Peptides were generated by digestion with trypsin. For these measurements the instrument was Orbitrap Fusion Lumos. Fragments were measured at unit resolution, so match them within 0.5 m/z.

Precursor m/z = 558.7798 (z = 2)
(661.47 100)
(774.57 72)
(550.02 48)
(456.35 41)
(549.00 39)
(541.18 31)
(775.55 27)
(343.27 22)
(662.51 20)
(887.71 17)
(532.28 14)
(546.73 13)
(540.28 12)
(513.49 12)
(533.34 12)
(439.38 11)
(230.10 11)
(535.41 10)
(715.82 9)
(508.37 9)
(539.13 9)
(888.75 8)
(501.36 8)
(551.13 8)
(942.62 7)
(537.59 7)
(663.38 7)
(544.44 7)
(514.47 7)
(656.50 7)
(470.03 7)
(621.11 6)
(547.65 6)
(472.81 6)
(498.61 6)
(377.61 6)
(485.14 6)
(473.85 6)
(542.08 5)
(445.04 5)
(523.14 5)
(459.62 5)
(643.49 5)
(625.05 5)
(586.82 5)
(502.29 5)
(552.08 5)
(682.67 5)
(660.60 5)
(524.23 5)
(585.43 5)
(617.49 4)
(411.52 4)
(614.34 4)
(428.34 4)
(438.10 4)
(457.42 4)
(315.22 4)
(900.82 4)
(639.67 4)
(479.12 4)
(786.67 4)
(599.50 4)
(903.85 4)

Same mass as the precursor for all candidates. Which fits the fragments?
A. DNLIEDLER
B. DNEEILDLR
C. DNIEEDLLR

DNLIEDLER (A).

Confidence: 0.99
What each peak is:
- 532.28: y4
- 661.47: y5
- 774.57: y6
- 887.71: y7
- 230.10: b2
- 343.27: b3
- 456.35: b4
- 585.43: b5
- 942.62: b8
- 643.49: y5-18
- 439.38: b4-17
- 315.22: a3
- 550.02: precursor-18^2
- 457.42: b4 13C
- 662.51: y5 13C
- 775.55: y6 13C
- 888.75: y7 13C